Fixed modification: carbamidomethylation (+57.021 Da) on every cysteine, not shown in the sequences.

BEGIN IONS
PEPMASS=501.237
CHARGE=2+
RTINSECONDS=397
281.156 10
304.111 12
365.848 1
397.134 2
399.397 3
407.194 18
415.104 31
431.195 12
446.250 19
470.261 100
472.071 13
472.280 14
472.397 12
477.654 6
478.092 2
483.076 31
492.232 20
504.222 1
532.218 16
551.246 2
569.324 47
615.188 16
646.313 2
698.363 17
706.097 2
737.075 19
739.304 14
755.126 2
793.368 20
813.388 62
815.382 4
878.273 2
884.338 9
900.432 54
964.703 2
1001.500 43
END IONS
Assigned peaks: {"470.261": "y4", "569.324": "y5", "698.363": "y6", "813.388": "y7", "407.194": "y7++", "900.432": "y8", "304.111": "b3", "532.218": "b5", "504.222": "a5", "492.232": "precursor-H2O++"}
Call: TSDEVPPEK
ID confidence: 99%
Lower-ranked matches: nothing close
Molecular formula: C42H68N10O18 | Calculated mass: 1000.4713 Da | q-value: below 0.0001 | Protein: Major facilitator superfamily (MFS) profile domain-containing protein (PDIGIT_LOCUS10525, A0A9W4XMV5) | Location: 8-16 | Organism: Periconia digitata | Measured neutral mass: 1000.459 Da | Order not fixed by the main ion series: P6-K9

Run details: organism=Periconia digitata. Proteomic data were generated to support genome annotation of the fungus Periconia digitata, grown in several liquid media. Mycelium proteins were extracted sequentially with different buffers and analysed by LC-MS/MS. The sample: strain: Y3 (CNCM I-4278); material: mycelium. The proteins underwent trypsin digestion. Note that the instrument was timsTOF Pro.